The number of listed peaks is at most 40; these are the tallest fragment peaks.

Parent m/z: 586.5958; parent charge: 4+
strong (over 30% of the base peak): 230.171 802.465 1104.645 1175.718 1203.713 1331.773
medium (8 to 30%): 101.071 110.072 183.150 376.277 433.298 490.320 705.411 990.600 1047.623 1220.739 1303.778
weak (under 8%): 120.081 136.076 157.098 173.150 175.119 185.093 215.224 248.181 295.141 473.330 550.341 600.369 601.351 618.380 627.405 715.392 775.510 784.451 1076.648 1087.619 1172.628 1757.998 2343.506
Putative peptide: (+229.16)-TSK(+229.16)SQGGVQPIPSQGGK(+229.16)
Estimated probability: 99%
Modifications: a TMT 6/10/11-plex tag on the N-terminus, a TMT 6/10/11-plex tag on K3 and a TMT 6/10/11-plex tag on K17
Formula: C93[13C]12H178N25[15N]3O31
Calculated mass: 2342.3526 Da
Explained intensity: 84%
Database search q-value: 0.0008
Source protein: Constitutive coactivator of PPAR-gamma-like protein 1 (FAM120A, Q9NZB2)
Observed mass: 2342.354 Da
Residues the ladder does not order: T1-K3, S4-Q5, P10-I11
Ion assignments: 376.277 (y1), 433.298 (y2), 490.320 (y3), 618.380 (y4), 705.411 (y5), 802.465 (y6), 775.510 (b3), 990.600 (b5), 1047.623 (b6), 1104.645 (b7), 1203.713 (b8), 1331.773 (b9), 600.369 (y4-H2O), 601.351 (y4-NH3), 784.451 (y6-H2O), 1087.619 (b7-NH3), 1076.648 (a7), 1175.718 (a8), 1303.778 (a9), 157.098 (internal GV), 185.093 (internal PS), 101.071 (Imm-Q), 230.171 (cleaved tag)

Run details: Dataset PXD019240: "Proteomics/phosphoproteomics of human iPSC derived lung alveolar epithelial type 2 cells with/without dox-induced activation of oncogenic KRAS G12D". Material from Homo sapiens was analysed. The sample: strain: iPSC line with NKX2-1 GFP and SFTPC tdTomato reporters; material: iPSC-derived alveolar epithelial type 2 cells; genotype: doxycycline-inducible KRAS G12D in AAVS1; extract: whole proteome; tmt mix: doxycycline vs vehicle. The peptides come from proteins digested with trypsin. Measurements were performed with Q Exactive HF-X as the instrument. Multiply charged fragments may be listed at their singly charged m/z, since the data were charge-deconvoluted.